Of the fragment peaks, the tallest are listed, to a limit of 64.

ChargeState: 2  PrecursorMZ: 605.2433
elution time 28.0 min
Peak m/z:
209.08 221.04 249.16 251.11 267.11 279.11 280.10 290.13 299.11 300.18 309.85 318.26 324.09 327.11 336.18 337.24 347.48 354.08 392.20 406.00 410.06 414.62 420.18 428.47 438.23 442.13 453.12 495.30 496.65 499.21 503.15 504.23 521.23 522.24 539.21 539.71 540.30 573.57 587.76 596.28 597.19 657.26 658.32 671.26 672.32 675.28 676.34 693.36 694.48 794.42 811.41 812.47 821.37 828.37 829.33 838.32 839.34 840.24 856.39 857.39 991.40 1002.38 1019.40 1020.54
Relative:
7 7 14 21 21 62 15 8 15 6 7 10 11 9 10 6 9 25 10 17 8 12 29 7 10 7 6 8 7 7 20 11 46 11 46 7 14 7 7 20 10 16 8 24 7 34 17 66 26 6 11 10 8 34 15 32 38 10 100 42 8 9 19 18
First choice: EHGNTPGYYDG [99%]
PTMs: none
Theoretical neutral mass: 1208.4734 Da
Precursor error: -1.1 ppm
Matched intensity: 59%
Backbone bonds with an ion: 7 of 10
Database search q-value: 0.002
Specificity: one end was not made by the enzyme
Order not shown by the fragments: E1-H2, P6-G7, D10-G11
Ions assigned:
mz,ion
354.08,y3
671.26,y6
267.11,b2
324.09,b3
438.23,b4
539.21,b5
693.36,b7
856.39,b8
1019.40,b9
499.21,y4-18
249.16,b2-18
420.18,b4-18
521.23,b5-18
675.28,b7-18
838.32,b8-18
839.34,b8-17
1002.38,b9-17
991.40,a9
596.28,precursor-18^2
522.24,b5-18 M+1
672.32,y6 M+1
676.34,b7-18 M+1
694.48,b7 M+1
840.24,b8-17 M+1
857.39,b8 M+1

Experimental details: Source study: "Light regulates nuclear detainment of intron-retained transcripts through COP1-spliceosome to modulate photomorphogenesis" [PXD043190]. This one is from Arabidopsis thaliana. The sample: genotype: DCS6 overexpression (YFP tag); treatment: immunoprecipitation bait DCS6 (YFP tag). Digestion protease: trypsin. Instrument used: Orbitrap Fusion. Fragmentation used: HCD. Fragment masses are of low resolution, good to about 0.5 m/z.